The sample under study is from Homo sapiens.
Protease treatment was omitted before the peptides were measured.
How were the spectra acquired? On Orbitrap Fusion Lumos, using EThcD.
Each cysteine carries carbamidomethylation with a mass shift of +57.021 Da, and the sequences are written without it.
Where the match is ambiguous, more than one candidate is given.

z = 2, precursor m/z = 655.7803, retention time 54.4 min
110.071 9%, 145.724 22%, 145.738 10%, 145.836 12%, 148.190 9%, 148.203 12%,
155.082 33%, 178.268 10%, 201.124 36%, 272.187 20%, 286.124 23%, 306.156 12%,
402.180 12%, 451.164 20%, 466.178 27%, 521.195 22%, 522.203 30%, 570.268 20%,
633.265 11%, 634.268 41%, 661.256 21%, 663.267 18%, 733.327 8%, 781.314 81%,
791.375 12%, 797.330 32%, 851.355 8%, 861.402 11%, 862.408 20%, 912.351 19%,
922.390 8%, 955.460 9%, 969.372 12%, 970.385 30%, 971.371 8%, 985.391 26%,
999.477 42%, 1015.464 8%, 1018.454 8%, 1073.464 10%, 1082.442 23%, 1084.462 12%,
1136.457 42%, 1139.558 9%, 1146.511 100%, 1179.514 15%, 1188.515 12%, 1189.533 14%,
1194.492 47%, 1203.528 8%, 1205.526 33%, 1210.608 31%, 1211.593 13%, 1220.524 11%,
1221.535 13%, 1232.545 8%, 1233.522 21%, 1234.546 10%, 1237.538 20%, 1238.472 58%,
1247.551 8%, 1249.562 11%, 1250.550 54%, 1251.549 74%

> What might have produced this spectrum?
DLPGMYPAHM[Oxidation]Y (near certain)

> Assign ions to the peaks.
{"imm(H)": 110.07, "a2": 201.12, "internal PGM": 286.12, "internal PAH": 306.16, "y3-64": 402.18, "z3+1": 451.16, "y3": 466.18, "z4": 521.20, "z4+1": 522.20, "y5-64": 570.27, "y5": 634.27, "y6-64": 733.33, "z6": 781.31, "c7": 791.38, "y6": 797.33, "c8-1": 861.40, "c8": 862.41, "z7": 912.35, "z8": 969.37, "z8+1": 970.39, "y8": 985.39, "c9": 999.48, "y9-64": 1018.45, "y9": 1082.44, "c10": 1146.51, "z10": 1179.51}

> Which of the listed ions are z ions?
z4, z6, z7, z8 and z10.

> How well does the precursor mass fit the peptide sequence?
Since the calculated m/z is 655.7808, the error works out to -0.8 ppm.

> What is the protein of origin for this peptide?
Class E basic helix-loop-helix protein 40 (BHLHE40, O14503), residues 24 to 34.

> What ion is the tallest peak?
The m/z 1146.511 peak is c10, meaning the first 10 residues (DLPGMYPAHM), charge 1+.